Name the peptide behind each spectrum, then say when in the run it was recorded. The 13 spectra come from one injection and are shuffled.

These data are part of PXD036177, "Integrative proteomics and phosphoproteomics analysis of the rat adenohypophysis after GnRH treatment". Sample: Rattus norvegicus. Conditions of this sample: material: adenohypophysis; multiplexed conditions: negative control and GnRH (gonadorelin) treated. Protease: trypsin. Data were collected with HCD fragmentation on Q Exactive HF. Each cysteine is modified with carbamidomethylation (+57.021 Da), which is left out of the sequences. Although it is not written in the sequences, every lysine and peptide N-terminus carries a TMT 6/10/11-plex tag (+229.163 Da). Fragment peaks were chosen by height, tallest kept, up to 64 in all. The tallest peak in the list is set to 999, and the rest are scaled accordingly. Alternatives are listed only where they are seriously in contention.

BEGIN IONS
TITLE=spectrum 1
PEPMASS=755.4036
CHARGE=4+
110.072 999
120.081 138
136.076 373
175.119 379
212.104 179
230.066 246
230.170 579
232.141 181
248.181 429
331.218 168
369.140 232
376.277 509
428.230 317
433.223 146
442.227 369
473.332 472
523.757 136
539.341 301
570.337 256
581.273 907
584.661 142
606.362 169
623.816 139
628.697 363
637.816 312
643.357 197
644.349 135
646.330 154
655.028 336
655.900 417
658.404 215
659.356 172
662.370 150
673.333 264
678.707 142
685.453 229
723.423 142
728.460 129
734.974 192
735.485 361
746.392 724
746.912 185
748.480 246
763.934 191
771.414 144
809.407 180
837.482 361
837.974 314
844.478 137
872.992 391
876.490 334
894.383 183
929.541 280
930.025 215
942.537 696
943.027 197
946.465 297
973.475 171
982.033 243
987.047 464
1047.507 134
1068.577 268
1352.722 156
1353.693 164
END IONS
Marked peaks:
  175.119 y1
  570.337 y5
  606.362 y8++
  655.900 y9++
  763.934 y11++
  872.992 y13++
  929.541 y14++
  987.047 y15++
  1068.577 y16++
  659.356 b4
  746.392 b5
  442.227 b6++
  523.757 b7++
  581.273 b8++
  637.816 b9++
  673.333 b10++
  433.223 b6-H2O++
  110.072 H immonium
  120.081 F immonium
  136.076 Y immonium
  230.170 cleaved tag
Possible sequences:
#1 VNESSHYDLAFTDVHFKPGQIR	almost certain, 99%
Eluted at 41.5 min

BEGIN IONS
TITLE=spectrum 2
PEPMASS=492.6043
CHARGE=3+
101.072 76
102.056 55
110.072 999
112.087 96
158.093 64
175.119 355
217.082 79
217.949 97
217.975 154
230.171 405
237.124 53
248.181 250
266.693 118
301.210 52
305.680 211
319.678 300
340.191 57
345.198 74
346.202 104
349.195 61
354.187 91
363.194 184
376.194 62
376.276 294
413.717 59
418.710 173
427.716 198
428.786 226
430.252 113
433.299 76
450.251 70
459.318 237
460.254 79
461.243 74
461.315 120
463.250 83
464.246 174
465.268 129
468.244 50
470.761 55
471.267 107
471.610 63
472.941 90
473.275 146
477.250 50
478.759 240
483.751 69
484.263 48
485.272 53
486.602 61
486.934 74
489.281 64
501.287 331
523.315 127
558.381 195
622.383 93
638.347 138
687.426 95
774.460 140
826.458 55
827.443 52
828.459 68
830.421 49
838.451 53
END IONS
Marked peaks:
  376.276 y1
  523.315 y2
  622.383 y3
  838.451 y5
  301.210 b1
  430.252 b2
  501.287 b3
  638.347 b4
  319.678 b4++
  363.194 b5++
  427.716 b6++
  477.250 b7++
  459.318 y2-CH4SO
  558.381 y3-CH4SO
  687.426 y4-CH4SO
  774.460 y5-CH4SO
  354.187 b5-H2O++
  418.710 b6-H2O++
  468.244 b7-H2O++
  486.602 precursor-H2O+++
  486.934 precursor-NH3+++
  102.056 E immonium
  110.072 H immonium
  230.171 cleaved tag
Possible sequences:
#1 AEAHSEVM[Oxidation]K	almost certain, 99%
Eluted at 12.5 min

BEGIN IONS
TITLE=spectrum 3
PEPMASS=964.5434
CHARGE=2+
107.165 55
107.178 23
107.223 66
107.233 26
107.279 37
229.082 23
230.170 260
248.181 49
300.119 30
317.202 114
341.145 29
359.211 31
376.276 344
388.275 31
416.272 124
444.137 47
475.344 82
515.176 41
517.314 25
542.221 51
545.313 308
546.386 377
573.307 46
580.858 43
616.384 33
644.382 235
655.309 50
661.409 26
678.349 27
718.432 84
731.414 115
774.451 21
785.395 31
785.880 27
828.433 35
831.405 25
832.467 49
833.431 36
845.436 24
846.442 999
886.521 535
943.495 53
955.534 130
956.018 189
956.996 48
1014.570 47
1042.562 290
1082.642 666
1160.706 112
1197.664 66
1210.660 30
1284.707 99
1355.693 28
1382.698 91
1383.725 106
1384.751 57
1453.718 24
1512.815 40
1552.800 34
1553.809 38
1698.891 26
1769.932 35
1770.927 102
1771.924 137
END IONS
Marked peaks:
  376.276 y1
  475.344 y2
  546.386 y3
  661.409 y4
  718.432 y5
  886.521 y7
  1082.642 y9
  1197.664 y10
  1284.707 y11
  1512.815 y13
  317.202 b1
  416.272 b2
  545.313 b3
  644.382 b4
  731.414 b5
  846.442 b6
  943.495 b7
  1042.562 b8
  1210.660 b10
  1382.698 b12
  1552.800 b14
  828.433 b6-H2O
  388.275 a2
  517.314 a3
  616.384 a4
  1014.570 a8
  955.534 precursor-H2O++
  300.119 internal-SDP
  341.145 internal-PAGD
  230.170 cleaved tag
  1553.809 b14 M+1
Possible sequences:
#1 SVEVSDPVPAGDAVK	almost certain, 99%
Eluted at 35.9 min

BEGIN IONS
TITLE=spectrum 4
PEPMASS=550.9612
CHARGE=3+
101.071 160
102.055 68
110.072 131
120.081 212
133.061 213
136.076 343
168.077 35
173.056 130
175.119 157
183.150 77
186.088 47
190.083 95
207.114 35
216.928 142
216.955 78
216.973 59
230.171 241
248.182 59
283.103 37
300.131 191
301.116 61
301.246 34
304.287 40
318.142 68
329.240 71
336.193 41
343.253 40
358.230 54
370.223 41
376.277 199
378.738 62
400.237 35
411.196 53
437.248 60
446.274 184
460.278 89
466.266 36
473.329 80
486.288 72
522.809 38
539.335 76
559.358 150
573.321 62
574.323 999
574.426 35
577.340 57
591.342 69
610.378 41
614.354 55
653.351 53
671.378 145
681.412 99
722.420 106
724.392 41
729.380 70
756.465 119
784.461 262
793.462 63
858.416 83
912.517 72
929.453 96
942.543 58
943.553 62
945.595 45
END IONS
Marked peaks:
  175.119 y1
  446.274 y4
  559.358 y5
  722.420 y6
  793.462 y7
  358.230 b1
  486.288 b2
  614.354 b3
  729.380 b4
  858.416 b5
  929.453 b6
  101.071 Q immonium
  102.055 E immonium
  136.076 Y immonium
  230.171 cleaved tag
Possible sequences:
#1 QQQDEAYLASLR	almost certain, 99%
Eluted at 33.6 min

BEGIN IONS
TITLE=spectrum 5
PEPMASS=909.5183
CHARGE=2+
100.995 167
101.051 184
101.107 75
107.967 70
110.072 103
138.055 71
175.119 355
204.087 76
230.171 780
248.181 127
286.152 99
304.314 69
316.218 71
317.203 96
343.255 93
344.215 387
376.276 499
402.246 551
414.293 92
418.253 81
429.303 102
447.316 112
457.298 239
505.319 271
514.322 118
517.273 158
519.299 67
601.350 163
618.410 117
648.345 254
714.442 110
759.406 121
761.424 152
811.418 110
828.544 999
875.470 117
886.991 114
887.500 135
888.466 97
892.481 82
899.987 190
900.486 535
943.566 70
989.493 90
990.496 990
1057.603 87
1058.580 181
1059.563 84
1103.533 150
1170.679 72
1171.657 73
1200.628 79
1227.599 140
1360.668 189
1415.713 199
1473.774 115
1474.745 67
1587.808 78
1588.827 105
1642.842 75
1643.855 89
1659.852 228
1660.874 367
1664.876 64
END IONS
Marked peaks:
  376.276 y1
  505.319 y2
  618.410 y3
  828.544 y5
  943.566 y6
  1057.603 y7
  1170.679 y8
  317.203 b1
  418.253 b2
  519.299 b3
  648.345 b4
  761.424 b5
  875.470 b6
  990.496 b7
  1200.628 b9
  230.171 cleaved tag
Possible sequences:
#1 STTELNDPLIEK	almost certain, 99%
Eluted at 41.3 min

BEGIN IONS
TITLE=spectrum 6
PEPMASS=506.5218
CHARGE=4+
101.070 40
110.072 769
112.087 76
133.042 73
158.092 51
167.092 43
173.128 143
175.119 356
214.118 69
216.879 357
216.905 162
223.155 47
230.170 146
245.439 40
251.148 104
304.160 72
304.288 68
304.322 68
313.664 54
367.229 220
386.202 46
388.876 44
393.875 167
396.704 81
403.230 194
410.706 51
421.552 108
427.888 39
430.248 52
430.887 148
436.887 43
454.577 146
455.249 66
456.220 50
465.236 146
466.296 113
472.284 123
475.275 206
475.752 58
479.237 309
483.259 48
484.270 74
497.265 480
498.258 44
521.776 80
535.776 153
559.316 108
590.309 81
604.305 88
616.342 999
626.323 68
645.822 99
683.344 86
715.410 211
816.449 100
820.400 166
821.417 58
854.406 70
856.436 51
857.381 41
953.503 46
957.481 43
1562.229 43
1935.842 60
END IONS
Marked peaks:
  175.119 y1
  304.160 y2
  403.230 y3
  559.316 y5
  616.342 y6
  715.410 y7
  816.449 y8
  953.503 y9
  367.229 b1
  466.296 b2
  626.323 b3
  313.664 b3++
  683.344 b4
  820.400 b5
  410.706 b5++
  957.481 b6
  479.237 b6++
  535.776 b7++
  604.305 b8++
  436.887 b9+++
  158.092 y1-NH3
  386.202 y3-NH3
  645.822 b9-H2O++
  214.118 internal-VGG
  223.155 internal-HL-CO
  251.148 internal-HL
  110.072 H immonium
  112.087 R-NH3 immonium
  133.042 C(cam) immonium
  230.170 cleaved tag
Possible sequences:
#1 HVCGHHLHTVGGVVER	almost certain, 99%
Eluted at 10.6 min

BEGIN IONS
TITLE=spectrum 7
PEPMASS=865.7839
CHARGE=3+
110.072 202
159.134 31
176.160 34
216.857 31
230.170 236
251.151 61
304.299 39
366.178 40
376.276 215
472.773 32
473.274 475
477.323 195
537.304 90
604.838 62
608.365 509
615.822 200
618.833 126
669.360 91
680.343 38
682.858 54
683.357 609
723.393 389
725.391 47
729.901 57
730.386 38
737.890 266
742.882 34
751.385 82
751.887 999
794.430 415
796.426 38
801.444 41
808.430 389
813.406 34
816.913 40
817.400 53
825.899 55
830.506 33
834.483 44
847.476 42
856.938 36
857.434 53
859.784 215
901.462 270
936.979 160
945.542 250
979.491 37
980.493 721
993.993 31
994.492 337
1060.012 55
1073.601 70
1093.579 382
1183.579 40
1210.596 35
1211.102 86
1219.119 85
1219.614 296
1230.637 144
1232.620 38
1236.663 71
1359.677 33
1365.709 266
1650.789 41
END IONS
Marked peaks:
  376.276 y1
  477.323 y2
  608.365 y3
  723.393 y4
  794.430 y5
  980.493 y7
  1093.579 y8
  1230.637 y9
  615.822 y9++
  1359.677 y10
  680.343 y10++
  1650.789 y12
  825.899 y12++
  751.385 y15+++
  945.542 b4
  473.274 b4++
  1073.601 b5
  537.304 b5++
  1236.663 b6
  618.833 b6++
  1365.709 b7
  683.357 b7++
  751.887 b8++
  808.430 b9++
  901.462 b11++
  936.979 b12++
  994.492 b13++
  1060.012 b14++
  742.882 b8-H2O++
  856.938 b10-H2O++
  857.434 b10-NH3++
  859.784 precursor-H2O+++
  251.151 internal-HL
  366.178 internal-HLD
  110.072 H immonium
  230.170 cleaved tag
Possible sequences:
#1 NKEDQYEHLDAADMTK	almost certain, 98%
Eluted at 28.5 min

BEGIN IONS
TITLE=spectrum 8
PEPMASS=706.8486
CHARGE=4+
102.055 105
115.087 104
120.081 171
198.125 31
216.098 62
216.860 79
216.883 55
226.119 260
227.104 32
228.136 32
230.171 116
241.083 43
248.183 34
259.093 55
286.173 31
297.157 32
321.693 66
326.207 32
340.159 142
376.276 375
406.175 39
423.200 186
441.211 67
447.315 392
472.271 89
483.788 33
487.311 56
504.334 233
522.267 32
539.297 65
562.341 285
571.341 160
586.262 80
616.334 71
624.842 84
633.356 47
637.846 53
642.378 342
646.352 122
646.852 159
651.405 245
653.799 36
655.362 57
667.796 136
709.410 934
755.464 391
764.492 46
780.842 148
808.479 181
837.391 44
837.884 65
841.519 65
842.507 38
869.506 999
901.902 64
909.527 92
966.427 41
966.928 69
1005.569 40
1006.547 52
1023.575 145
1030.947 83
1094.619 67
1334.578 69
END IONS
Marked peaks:
  376.276 y1
  504.334 y2
  651.405 y3
  326.207 y3++
  764.492 y4
  586.262 b7++
  1334.578 b8
  667.796 b8++
  780.842 b10++
  837.391 b11++
  901.902 b12++
  966.427 b13++
  1030.947 b14++
  487.311 y2-NH3
  102.055 E immonium
  120.081 F immonium
  230.171 cleaved tag
  966.928 b13++ M+1
Possible sequences:
#1 YHTCHNEYPELEEELFQK	almost certain, 99%
Probable co-eluting peptide: NQVALNPQNTVFDAK [z=3] - y2 447.315, b2 472.271, y3 562.341, b3 571.341, b4 642.378, y4 709.410, b5 755.464, y5 808.479, b6 869.506, y6 909.527, y7 1023.575, b8 1094.619
Eluted at 42.5 min

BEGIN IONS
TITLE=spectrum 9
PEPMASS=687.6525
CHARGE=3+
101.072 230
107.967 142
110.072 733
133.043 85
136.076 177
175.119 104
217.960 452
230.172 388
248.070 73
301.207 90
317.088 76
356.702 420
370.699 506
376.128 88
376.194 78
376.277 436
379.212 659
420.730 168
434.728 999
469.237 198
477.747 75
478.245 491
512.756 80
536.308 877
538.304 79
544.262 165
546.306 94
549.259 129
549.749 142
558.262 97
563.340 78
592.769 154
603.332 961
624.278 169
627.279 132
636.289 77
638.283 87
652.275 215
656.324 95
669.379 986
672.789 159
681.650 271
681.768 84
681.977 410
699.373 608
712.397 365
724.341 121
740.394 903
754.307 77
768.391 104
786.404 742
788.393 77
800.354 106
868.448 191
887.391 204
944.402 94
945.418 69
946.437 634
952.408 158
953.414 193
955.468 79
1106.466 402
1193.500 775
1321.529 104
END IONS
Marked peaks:
  376.277 y1
  536.308 y2
  699.373 y3
  786.404 y4
  946.437 y5
  1106.466 y6
  1193.500 y7
  301.207 b1
  546.306 b4
  603.332 b5
  740.394 b6
  370.699 b6++
  868.448 b7
  434.728 b7++
  478.245 b8++
  558.262 b9++
  638.283 b10++
  768.391 y4-H2O
  652.275 y8-H2O++
  469.237 b8-H2O++
  549.259 b9-H2O++
  549.749 b9-NH3++
  672.789 b11-H2O++
  712.397 a6
  681.650 precursor-H2O+++
  681.977 precursor-NH3+++
  248.070 internal-SC
  376.128 internal-QSC
  101.072 Q immonium
  110.072 H immonium
  133.043 C(cam) immonium
  136.076 Y immonium
  230.172 cleaved tag
Possible sequences:
#1 ASTGGHQSCCSYCK	almost certain, 99%
Eluted at 12.8 min

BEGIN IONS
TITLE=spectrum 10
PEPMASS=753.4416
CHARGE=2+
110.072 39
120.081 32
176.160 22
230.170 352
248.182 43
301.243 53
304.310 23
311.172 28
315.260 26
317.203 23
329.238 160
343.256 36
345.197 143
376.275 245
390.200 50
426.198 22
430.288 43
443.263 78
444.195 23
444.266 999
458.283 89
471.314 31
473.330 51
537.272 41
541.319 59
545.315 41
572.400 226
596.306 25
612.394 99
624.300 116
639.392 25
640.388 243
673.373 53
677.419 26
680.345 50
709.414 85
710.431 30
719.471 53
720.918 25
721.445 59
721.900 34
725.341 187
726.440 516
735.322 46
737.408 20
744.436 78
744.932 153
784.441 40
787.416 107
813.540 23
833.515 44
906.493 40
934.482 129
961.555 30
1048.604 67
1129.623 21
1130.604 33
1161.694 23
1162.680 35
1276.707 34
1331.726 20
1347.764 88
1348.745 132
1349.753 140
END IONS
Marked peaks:
  376.275 y1
  572.400 y3
  719.471 y4
  833.515 y5
  961.555 y6
  1048.604 y7
  1161.694 y8
  345.197 b1
  458.283 b2
  545.315 b3
  673.373 b4
  787.416 b5
  934.482 b6
  1130.604 b8
  317.203 a1
  430.288 a2
  906.493 a6
  744.436 precursor-H2O++
  744.932 precursor-NH3++
  120.081 F immonium
  230.170 cleaved tag
Possible sequences:
#1 DISQNFPVK	almost certain, 99%
Eluted at 37.5 min

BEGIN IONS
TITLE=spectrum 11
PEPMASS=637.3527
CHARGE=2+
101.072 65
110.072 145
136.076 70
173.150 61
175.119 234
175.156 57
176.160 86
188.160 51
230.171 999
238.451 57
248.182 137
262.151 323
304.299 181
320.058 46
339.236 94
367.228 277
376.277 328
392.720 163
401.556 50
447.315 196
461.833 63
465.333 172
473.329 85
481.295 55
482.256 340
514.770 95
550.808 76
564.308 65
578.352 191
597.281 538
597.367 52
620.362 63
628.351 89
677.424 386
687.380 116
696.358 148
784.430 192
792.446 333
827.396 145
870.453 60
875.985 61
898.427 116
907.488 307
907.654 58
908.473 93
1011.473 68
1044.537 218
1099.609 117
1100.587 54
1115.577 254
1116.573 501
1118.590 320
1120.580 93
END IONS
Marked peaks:
  376.277 y1
  447.315 y2
  578.352 y3
  677.424 y4
  792.446 y5
  907.488 y6
  367.228 b1
  482.256 b2
  597.281 b3
  696.358 b4
  827.396 b5
  898.427 b6
  339.236 a1
  628.351 precursor-H2O++
  110.072 H immonium
  230.171 cleaved tag
Possible sequences:
#1 HDDVMAK	almost certain, 99%
Eluted at 17.1 min

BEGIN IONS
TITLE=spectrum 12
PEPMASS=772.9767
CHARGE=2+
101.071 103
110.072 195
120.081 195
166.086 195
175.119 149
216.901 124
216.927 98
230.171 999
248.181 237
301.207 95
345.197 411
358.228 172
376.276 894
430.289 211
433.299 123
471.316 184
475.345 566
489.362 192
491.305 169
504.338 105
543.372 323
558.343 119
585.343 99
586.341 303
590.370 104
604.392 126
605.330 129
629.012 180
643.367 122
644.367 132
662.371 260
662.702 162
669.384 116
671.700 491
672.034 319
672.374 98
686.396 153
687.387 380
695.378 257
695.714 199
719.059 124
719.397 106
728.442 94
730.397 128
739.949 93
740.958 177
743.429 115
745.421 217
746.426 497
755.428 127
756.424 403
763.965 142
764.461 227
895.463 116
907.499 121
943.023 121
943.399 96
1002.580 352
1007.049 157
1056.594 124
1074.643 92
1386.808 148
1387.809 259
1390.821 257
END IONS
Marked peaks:
  376.276 y1
  489.362 y2
  1074.643 y8
  358.228 b1
  471.316 b2
  558.343 b3
  743.429 b5
  1056.594 b8
  763.965 precursor-H2O++
  764.461 precursor-NH3++
  101.071 Q immonium
  230.171 cleaved tag
Possible sequences:
#1 QLSGQLAELK	almost certain, 98%
Eluted at 40.8 min

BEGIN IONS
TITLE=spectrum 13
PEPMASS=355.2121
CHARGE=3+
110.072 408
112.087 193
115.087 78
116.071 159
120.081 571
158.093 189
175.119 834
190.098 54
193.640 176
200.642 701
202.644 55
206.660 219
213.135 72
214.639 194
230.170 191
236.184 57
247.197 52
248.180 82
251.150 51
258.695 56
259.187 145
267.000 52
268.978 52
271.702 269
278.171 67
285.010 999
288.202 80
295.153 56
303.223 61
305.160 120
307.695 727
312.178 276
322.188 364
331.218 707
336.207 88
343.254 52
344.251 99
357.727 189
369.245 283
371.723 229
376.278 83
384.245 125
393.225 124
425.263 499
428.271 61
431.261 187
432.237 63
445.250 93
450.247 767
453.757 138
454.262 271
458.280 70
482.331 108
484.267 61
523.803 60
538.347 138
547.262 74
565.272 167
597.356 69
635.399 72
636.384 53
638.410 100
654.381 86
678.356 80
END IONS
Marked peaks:
  175.119 y1
  322.188 y2
  393.225 y3
  450.247 y4
  565.272 y5
  678.356 y6
  193.640 b1++
  307.695 b3++
  336.207 b4++
  371.723 b5++
  158.093 y1-NH3
  305.160 y2-NH3
  432.237 y4-H2O
  547.262 y5-H2O
  482.331 b2-NH3
  597.356 b3-NH3
  654.381 b4-NH3
  112.087 R-NH3 immonium
  120.081 F immonium
  230.170 cleaved tag
Possible sequences:
#1 RLDGAFR	almost certain, 99%
Probable co-eluting peptide: TPPIIHR [z=3] - y2 312.178, y3 425.263, b2 428.271, y4 538.347, y5 635.399, b4 638.410
Eluted at 20.1 min